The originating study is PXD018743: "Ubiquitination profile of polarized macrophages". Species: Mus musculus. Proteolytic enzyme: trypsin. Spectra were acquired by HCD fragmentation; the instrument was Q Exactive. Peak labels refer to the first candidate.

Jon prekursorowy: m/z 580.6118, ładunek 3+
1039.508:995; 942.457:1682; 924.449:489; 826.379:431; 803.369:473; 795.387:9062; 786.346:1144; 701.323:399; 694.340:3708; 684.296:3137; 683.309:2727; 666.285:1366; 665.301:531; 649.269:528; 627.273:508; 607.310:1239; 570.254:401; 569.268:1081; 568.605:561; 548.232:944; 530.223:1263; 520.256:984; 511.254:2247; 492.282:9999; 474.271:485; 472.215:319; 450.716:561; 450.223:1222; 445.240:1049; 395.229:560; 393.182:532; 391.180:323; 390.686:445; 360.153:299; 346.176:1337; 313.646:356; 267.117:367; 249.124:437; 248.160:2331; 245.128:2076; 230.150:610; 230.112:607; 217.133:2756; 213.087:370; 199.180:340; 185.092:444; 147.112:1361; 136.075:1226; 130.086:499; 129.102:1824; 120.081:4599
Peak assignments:
y1 +K: 147.112
y2 +T: 248.160
y3 +F: 395.229
y4 +P: 492.282
y5 +D: 607.310
y6 +S: 694.340
y7 +T: 795.387
y8 +F: 942.457
y9 +P: 1039.508
y9(2+): 520.256
b2 +QT: 230.112
b5 +K(gg)ND: 701.323
y1-18: 129.102
y1-17: 130.086
y2-18: 230.150
y4-18: 474.271
y8-18: 924.449
y9-18(2+): 511.254
b2-17: 213.087
b4-17: 569.268
b5-18: 683.309
b5-17: 684.296
b6-18(2+): 390.686
b6-17(2+): 391.180
PF-28 internal: 217.133
PF internal: 245.128
FT internal: 249.124
PFT internal: 346.176
DPF internal: 360.153
K(gg)ND internal: 472.215
PFTSD internal: 548.232
Imm-F: 120.081
Possible peptides:
1) QTK(gg)NDPFTSDPFTK, 99%
Modifications: a diglycine remnant of ubiquitin on K3
Chemical formula: C76H114N20O27
Share of listed intensity explained: 82%
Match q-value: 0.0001
Source protein: Epidermal growth factor receptor substrate 15-like 1 (Eps15l1, Q60902)
Residues: 679-692
Taxon: Mus musculus
Observed mass: 1738.814 Da